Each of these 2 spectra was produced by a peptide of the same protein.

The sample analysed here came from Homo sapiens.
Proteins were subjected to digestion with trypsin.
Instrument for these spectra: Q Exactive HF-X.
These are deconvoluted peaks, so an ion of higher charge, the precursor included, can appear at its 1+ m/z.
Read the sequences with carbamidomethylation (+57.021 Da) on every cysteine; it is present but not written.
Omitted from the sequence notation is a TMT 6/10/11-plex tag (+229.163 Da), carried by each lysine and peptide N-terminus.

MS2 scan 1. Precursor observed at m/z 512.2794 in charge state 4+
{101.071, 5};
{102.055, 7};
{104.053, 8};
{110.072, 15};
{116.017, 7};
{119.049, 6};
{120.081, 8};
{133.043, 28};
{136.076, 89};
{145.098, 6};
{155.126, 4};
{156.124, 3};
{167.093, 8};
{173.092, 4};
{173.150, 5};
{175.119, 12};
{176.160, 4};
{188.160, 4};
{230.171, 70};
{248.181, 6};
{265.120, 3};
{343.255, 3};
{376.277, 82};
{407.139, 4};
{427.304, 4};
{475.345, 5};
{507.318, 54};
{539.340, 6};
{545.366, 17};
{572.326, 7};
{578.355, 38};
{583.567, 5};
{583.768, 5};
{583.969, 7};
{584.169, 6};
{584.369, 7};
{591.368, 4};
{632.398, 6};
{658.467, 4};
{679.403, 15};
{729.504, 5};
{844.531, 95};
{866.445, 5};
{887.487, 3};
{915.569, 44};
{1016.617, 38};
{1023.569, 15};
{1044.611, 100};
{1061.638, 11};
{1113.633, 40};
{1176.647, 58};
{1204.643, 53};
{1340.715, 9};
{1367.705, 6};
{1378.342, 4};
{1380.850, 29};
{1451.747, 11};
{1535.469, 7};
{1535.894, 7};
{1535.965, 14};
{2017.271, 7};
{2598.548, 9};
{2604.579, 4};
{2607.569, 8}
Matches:
  AKADAECYTAMK (0.99)
What each peak is: 1044.611 [b6]; 844.531 [b4]; 136.076 [Y immonium]; 376.277 [y1]; 230.171 [whole tag]; 1176.647 [a7]; 507.318 [y2]; 1204.643 [b7]; 915.569 [b5]; 1016.617 [a6]; 578.355 [y3]; 133.043 [C(cam) immonium]; 679.403 [y4]; 104.053 [M immonium]; 102.055 [E immonium]; 145.098 [TA-CO internal]; 1367.705 [b8]; 729.504 [b3]; 658.467 [b2]; 173.092 [TA internal]; 265.120 [YT internal]

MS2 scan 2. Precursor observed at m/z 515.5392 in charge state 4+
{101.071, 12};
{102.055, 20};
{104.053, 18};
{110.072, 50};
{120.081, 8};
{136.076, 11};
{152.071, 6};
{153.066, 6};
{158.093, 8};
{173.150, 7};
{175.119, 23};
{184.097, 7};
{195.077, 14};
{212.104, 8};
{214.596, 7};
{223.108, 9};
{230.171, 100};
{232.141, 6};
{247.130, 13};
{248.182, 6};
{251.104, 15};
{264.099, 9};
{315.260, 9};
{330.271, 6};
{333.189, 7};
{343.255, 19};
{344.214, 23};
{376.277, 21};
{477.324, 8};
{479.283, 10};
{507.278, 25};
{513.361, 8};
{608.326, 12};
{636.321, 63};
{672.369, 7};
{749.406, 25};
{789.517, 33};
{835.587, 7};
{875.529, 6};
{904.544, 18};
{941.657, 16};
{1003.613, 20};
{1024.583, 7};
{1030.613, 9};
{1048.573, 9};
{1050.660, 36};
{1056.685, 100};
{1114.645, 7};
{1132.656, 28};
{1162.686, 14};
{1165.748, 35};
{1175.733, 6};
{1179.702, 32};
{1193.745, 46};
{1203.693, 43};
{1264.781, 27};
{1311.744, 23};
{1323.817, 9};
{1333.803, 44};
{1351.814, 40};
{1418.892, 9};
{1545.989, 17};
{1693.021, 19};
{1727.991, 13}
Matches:
  NYELMESEKTK (0.99)
What each peak is: 230.171 [whole tag]; 636.321 [b3]; 1050.660 [y5]; 1179.702 [y6]; 507.278 [b2]; 749.406 [b4]; 344.214 [b1]; 376.277 [y1]; 102.055 [E immonium]; 104.053 [M immonium]; 1162.686 [y6-NH3]; 608.326 [a3]; 136.076 [Y immonium]; 479.283 [a2]; 477.324 [y2]

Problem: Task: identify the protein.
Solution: Erlin-2 (ERLIN2, O94905).

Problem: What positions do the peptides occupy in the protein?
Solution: NYELMESEKTK (182-192), AKADAECYTAMK (256-267).

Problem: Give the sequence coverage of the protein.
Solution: 7% coverage, from 23 of 339 residues.